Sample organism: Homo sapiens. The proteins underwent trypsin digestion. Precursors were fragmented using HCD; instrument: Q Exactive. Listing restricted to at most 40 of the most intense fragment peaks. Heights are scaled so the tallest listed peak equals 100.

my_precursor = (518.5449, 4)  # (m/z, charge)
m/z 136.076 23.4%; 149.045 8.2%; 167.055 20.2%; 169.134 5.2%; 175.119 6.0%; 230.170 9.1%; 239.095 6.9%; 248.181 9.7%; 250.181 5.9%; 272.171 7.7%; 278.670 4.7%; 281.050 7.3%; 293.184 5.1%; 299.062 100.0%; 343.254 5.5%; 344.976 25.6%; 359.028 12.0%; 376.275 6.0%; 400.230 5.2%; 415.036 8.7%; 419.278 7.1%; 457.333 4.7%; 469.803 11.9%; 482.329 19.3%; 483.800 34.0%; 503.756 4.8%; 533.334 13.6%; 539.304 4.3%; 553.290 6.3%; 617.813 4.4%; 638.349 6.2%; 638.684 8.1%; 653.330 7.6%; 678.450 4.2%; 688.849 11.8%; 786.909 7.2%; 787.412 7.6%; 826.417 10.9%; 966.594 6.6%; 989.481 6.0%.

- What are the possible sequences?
  1. [TMT6plex]-LRPVAAEVYGTERQPR, 0.99

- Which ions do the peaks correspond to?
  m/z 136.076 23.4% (Y immonium); 149.045 8.2% (n/a); 167.055 20.2% (n/a); 169.134 5.2% (n/a); 175.119 6.0% (y1); 230.170 9.1% (tag ion); 239.095 6.9% (n/a); 248.181 9.7% (n/a); 250.181 5.9% (b2^2); 272.171 7.7% (y2); 278.670 4.7% (y4^2); 281.050 7.3% (n/a); 293.184 5.1% (n/a); 299.062 100.0% (n/a); 343.254 5.5% (b1); 344.976 25.6% (n/a); 359.028 12.0% (n/a); 376.275 6.0% (n/a); 400.230 5.2% (y3); 415.036 8.7% (n/a); 419.278 7.1% (b6^2); 457.333 4.7% (n/a); 469.803 11.9% (n/a); 482.329 19.3% (b2-NH3); 483.800 34.0% (b7^2); 503.756 4.8% (y8^2); 533.334 13.6% (b8^2); 539.304 4.3% (y4-NH3); 553.290 6.3% (y9^2); 617.813 4.4% (y10^2); 638.349 6.2% (n/a); 638.684 8.1% (n/a); 653.330 7.6% (y11^2); 678.450 4.2% (b4-NH3); 688.849 11.8% (y12^2); 786.909 7.2% (y14^2); 787.412 7.6% (y14^2 13C); 826.417 10.9% (y7-NH3); 966.594 6.6% (b7); 989.481 6.0% (y8-NH3).

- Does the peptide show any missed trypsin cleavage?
  Missed cleavages: 1; C-terminal to R13.